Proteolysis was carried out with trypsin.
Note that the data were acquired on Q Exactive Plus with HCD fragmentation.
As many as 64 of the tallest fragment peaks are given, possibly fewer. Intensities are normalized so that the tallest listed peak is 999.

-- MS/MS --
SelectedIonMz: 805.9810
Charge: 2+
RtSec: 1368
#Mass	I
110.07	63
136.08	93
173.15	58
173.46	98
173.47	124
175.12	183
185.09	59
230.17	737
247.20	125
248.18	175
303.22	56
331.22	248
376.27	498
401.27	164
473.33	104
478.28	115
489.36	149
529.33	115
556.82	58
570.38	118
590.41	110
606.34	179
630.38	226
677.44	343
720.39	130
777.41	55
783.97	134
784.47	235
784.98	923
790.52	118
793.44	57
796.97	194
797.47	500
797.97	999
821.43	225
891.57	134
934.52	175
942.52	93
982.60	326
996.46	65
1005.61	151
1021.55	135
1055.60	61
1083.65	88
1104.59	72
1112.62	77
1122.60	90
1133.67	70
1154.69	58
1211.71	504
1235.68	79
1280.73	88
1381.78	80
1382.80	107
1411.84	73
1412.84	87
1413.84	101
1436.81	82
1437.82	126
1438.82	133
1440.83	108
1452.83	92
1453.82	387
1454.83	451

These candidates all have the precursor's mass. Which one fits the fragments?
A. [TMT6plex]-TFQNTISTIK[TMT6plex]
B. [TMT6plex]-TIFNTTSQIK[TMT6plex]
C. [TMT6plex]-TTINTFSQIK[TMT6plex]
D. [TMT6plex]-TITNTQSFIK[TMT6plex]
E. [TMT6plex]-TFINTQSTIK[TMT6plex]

(A)

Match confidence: 0.99
Peak annotations:
230.17  tag ion
303.22  a1
331.22  b1
376.27  y1
478.28  b2
489.36  y2
590.41  y3
606.34  b3
677.44  y4
720.39  b4
790.52  y5
793.44  a5
796.97  precursor-H2O^2
797.47  precursor-NH3^2
821.43  b5
891.57  y6
934.52  b6
1005.61  y7
1021.55  b7
1104.59  b8-H2O
1122.60  b8
1133.67  y8
1235.68  b9
1280.73  y9